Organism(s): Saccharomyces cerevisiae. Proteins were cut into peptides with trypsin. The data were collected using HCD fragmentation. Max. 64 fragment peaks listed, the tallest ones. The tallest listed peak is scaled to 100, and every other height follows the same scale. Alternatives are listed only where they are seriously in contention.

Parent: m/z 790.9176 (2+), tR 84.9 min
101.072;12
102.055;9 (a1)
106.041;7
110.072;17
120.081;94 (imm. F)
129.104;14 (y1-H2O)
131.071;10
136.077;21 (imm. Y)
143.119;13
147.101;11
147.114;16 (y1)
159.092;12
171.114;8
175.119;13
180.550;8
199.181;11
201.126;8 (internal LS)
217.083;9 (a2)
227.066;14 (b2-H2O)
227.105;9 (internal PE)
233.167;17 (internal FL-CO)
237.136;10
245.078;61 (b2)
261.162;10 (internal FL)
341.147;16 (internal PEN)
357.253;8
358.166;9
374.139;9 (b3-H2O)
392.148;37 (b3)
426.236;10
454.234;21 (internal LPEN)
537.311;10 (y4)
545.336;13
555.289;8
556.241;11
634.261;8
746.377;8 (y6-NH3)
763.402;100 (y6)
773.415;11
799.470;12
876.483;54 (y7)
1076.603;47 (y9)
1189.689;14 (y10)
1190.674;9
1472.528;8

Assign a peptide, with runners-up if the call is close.
EDFLSILPENLYK (confident, 99%)